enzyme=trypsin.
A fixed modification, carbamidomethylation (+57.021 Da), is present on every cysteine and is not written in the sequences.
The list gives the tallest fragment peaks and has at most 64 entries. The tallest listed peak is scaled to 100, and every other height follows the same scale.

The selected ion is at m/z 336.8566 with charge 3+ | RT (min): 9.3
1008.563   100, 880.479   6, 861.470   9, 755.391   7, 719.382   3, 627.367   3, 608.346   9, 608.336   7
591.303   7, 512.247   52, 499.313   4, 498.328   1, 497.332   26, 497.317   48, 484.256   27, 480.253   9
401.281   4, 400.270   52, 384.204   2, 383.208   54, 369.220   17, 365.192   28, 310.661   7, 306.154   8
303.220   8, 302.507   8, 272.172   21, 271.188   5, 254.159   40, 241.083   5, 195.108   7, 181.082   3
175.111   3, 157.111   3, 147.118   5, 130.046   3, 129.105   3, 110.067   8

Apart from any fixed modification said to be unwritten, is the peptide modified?
Negative.

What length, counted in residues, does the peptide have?
8 residues.

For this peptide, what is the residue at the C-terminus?
Lysine (K)

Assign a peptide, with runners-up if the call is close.
RPEEPPRK
Est. probability: 98%

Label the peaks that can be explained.
254.16 [b2], 303.22 [y2], 365.19 [b3-H2O], 383.21 [b3], 400.27 [y3], 497.32 [y4], 512.25 [b4], 608.35 [y5-H2O], 755.39 [y6], 1008.56 [parent]

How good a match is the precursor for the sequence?
-3.2 ppm, based on a calculated m/z of 336.8577.

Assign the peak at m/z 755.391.
The annotation at m/z 755.391 is y6, which stands for the last 6 residues (EEPPRK), charge 1+.

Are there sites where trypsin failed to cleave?
The sequence shows 1: after R7.